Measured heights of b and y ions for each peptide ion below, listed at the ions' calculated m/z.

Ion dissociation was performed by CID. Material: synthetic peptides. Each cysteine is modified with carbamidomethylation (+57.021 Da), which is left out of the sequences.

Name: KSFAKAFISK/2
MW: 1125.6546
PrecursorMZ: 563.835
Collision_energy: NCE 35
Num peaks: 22
216.134 11 b2+
234.145 15 y2+
283.171 1 y5++
317.190 1 b6++
347.218 6 y6++
347.229 6 y3+
363.203 5 b3+
382.737 4 y7++
434.240 13 b4+
447.266 6 b8++
456.271 11 y8++
490.782 22 b9++
494.297 10 y4+
499.787 100 y9++
633.372 4 b6+
693.429 15 y6+
764.466 26 y7+
780.440 5 b7+
893.524 28 b8+
911.535 27 y8+
980.556 29 b9+
998.567 59 y9+

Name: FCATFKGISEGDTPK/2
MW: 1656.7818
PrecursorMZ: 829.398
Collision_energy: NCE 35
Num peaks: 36
244.166 5 y2+
308.106 10 b2+
345.213 14 y3+
367.172 2 y7++
379.143 4 b3+
452.225 3 y9++
460.240 2 y4+
463.234 2 b8++
480.191 5 b4+
516.272 3 y10++
517.262 18 y5+
571.271 3 b10++
589.806 4 y11++
627.260 11 b5+
640.330 14 y12++
646.304 7 y6+
657.295 5 b12++
675.849 26 y13++
733.336 36 y7+
755.864 26 y14++
756.345 14 b14++
812.376 34 b7+
846.420 10 y8+
903.442 100 y9+
925.460 24 b8+
1012.492 5 b9+
1031.537 43 y10+
1141.535 12 b10+
1178.605 32 y11+
1198.556 2 b11+
1279.653 21 y12+
1313.583 38 b12+
1350.690 20 y13+
1414.631 22 b13+
1510.721 3 y14+
1511.683 2 b14+

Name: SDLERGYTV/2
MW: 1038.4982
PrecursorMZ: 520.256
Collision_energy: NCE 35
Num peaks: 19
203.066 7 b2+
219.134 44 y2+
298.164 1 y5++
301.151 1 b5++
316.150 12 b3+
382.197 3 y3+
411.193 2 b7++
419.227 31 y7++
439.219 12 y4+
445.193 6 b4+
461.717 100 b8++
595.320 12 y5+
601.294 16 b5+
658.315 6 b6+
724.362 23 y6+
821.379 95 b7+
837.446 20 y7+
922.427 53 b8+
952.473 1 y8+

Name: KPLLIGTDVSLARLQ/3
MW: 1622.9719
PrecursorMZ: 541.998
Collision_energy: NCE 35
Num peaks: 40
170.123 1 b3++
226.155 2 b2+
244.153 2 y4++
260.160 6 y2+
283.207 1 b5++
300.695 9 y5++
339.239 2 b3+
344.211 18 y6++
362.242 2 b7++
393.745 5 y7++
416.262 22 y3+
419.755 8 b8++
451.259 4 y8++
452.323 17 b4+
469.289 65 b9++
487.299 97 y4+
512.805 69 b10++
530.293 74 y10++
565.407 10 b5+
569.348 61 b11++
586.835 5 y11++
600.383 31 y5+
604.866 24 b12++
622.429 2 b6+
643.377 5 y12++
682.917 56 b13++
687.415 54 y6+
723.476 5 b7+
739.459 100 b14++
748.446 5 y14++
786.483 3 y7+
838.503 16 b8+
901.510 1 y8+
937.572 31 b9+
1002.558 1 y9+
1024.604 13 b10+
1059.579 1 y10+
1172.663 1 y11+
1208.725 1 b12+
1285.747 1 y12+

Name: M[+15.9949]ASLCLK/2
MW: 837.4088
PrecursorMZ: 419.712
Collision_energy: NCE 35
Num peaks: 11
147.113 19 y1+
219.080 52 b2+
260.197 25 y2+
267.159 1 y4++
306.112 13 b3+
346.194 2 y6++
533.312 31 y4+
579.227 4 b5+
620.344 100 y5+
691.381 25 y6+
692.311 14 b6+

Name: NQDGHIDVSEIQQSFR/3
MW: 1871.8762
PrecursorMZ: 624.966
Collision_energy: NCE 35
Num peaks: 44
175.119 1 y1+
205.113 1 y3++
243.109 5 b2+
269.143 1 y4++
322.187 20 y2+
333.154 10 b6++
333.172 10 y5++
358.136 2 b3+
389.714 20 y6++
390.667 6 b7++
409.219 42 y3+
415.157 1 b4+
440.201 9 b8++
454.235 5 y7++
483.717 8 b9++
497.751 7 y8++
537.278 73 y4+
547.285 7 y9++
548.239 71 b10++
552.216 4 b5+
604.781 41 b11++
604.799 41 y10++
661.341 6 y11++
665.300 100 b6+
665.337 100 y5+
668.810 63 b12++
732.839 48 b13++
758.381 8 y13++
776.355 36 b14++
778.421 31 y6+
780.327 10 b7+
815.895 33 y14++
849.890 13 b15++
879.396 19 b8+
907.463 8 y7+
966.428 8 b9+
994.495 7 y8+
1093.564 1 y9+
1095.470 32 b10+
1208.554 9 b11+
1208.591 9 y10+
1321.675 1 y11+
1336.613 1 b12+
1458.734 1 y12+

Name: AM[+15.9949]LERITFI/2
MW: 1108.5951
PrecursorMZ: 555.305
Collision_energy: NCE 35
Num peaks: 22
219.080 8 b2+
279.170 53 y2+
309.157 1 b5++
325.205 1 y5++
332.164 5 b3+
365.699 1 b6++
380.218 10 y3+
389.727 1 y6++
416.223 13 b7++
446.269 1 y7++
461.206 4 b4+
489.758 100 b8++
493.302 4 y4+
519.786 3 y8++
617.308 8 b5+
649.403 7 y5+
730.392 30 b6+
778.446 13 y6+
831.439 81 b7+
891.530 34 y7+
978.508 23 b8+
1038.565 1 y8+

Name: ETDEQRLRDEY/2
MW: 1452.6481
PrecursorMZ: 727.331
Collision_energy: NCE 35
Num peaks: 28
231.098 1 b2+
311.124 1 y2+
346.124 1 b3+
348.172 1 y5++
380.167 1 b6++
426.151 1 y3+
426.222 1 y6++
436.709 1 b7++
475.167 1 b4+
514.760 18 b8++
554.773 76 y8++
572.273 100 b9++
582.252 8 y4+
603.226 1 b5+
612.286 8 y9++
636.794 55 b10++
662.810 34 y10++
695.336 11 y5+
759.327 3 b6+
851.437 1 y6+
872.411 2 b7+
979.496 1 y7+
1028.512 1 b8+
1108.538 2 y8+
1143.539 1 b9+
1223.565 1 y9+
1272.582 1 b10+
1324.613 1 y10+